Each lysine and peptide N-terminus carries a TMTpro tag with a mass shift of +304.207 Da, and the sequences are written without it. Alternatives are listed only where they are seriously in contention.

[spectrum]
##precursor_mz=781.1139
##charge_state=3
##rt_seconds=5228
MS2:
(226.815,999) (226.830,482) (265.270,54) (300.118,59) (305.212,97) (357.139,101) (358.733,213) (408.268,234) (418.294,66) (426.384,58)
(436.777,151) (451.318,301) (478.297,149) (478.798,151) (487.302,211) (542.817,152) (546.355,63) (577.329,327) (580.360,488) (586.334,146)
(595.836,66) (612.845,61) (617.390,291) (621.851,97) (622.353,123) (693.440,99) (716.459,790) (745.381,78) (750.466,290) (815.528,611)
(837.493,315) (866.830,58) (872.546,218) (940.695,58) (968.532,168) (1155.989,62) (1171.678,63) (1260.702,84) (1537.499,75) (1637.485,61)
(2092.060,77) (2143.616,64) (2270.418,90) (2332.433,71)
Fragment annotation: 451.318: y1, 580.360: y2, 693.440: y3, 750.466: y4, 837.493: y5, 968.532: y6, 418.294: b1, 546.355: b2, 617.390: b3, 716.459: b4, 815.528: b5, 872.546: b6, 1260.702: b10, 305.212: intact tag
Proposed peptide: IQAVVGTESAIMSGIEK
Assignment confidence: 99%
Next best: none close
Mods: only the fixed ones | Molecular formula: C90[13C]14H179N21[15N]4O32S | Mass error: -0.9 ppm | Intensity explained: 46% | Protein: Type IV pilus biogenesis protein PilB (pilB, Q6MMW4) | Species: Bdellovibrio bacteriovorus | Residues the ladder does not order: T7-A10

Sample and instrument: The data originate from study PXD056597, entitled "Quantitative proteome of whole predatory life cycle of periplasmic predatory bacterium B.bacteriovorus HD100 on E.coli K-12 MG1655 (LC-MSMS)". Biological source: Bdellovibrio bacteriovorus HD100. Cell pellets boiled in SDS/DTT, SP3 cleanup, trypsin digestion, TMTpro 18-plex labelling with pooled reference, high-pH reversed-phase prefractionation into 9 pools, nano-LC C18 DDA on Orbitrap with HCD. The sample: strain: HD100 and K-12 MG1655; material: cell pellet; genotype: wild type; medium: Ca/HEPES buffer. The protease used was trypsin. Mass spectrometer used: Orbitrap Fusion Lumos.